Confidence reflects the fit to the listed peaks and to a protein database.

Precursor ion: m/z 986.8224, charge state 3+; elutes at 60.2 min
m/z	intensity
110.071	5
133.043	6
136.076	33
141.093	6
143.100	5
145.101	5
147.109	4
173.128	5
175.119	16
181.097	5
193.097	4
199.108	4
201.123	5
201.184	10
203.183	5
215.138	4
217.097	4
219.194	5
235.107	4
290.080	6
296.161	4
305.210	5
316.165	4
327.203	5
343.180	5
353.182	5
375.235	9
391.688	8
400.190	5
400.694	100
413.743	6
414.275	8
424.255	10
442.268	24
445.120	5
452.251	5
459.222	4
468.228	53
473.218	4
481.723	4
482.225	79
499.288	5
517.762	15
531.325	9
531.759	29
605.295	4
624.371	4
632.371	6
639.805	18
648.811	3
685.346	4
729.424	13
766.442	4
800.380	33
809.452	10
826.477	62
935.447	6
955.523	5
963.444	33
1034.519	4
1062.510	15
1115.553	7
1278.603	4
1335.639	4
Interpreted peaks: {"175.119": "y1 +R", "375.235": "y3 +SL", "531.325": "y5 +GV", "632.371": "y6 +T", "729.424": "y7 +P", "826.477": "y8 +P", "413.743": "y8^2+", "955.523": "y9 +E", "1115.553": "y10 +C[+57.0215]", "1278.603": "y11 +Y", "639.805": "y11^2+", "1335.639": "y12 +G", "442.268": "b1 +[+304.2054]-H", "499.288": "b2 +G", "685.346": "b4 +GE", "343.180": "b4^2+", "800.380": "b5 +D", "400.694": "b5^2+", "963.444": "b6 +Y", "482.225": "b6^2+", "1062.510": "b7 +V", "531.759": "b7^2+", "605.295": "b8^2+ +F", "648.811": "b9^2+ +S", "809.452": "y8-NH3", "391.688": "b5-H2O^2+", "473.218": "b6-H2O^2+", "414.275": "a1", "935.447": "a6", "1034.519": "a7", "173.128": "internal SL-CO", "181.097": "internal PT-H2O", "199.108": "internal PT", "201.123": "internal SL", "215.138": "internal LT", "217.097": "internal FS-H2O", "235.107": "internal FS", "290.080": "internal C[+57.0215]E", "296.161": "internal PPT", "353.182": "internal PPTG", "452.251": "internal PPTGV", "110.071": "immonium H", "133.043": "immonium C(cam)", "136.076": "immonium Y", "305.210": "cleaved tag"}
Best match: [+304.2054]-HGGEDYVFSLLTGYC[+57.0215]EPPTGVSLR (99%)
Chemical formula: C125[13C]7H200N33[15N]O41S
Calculated mass: 2957.4536 Da
Precursor error: -2.8 ppm
Backbone bonds with an ion: 18 of 23
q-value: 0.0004
From protein: Cytochrome c-1 (Cyc1, D3ZFQ8)
Position in protein: 206-229
Observed mass: 2957.445 Da
Order not shown by the fragments: G3-E4, L10-T12, G20-V21, S22-L23

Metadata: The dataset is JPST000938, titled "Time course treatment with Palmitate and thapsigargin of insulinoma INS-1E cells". The specimen is from Rattus rattus. Recorded for this sample: material: INS-1E insulinoma cells; strain: INS-1E. The proteins were cleaved with trypsin. Data were collected with HCD fragmentation on LTQ Orbitrap Velos.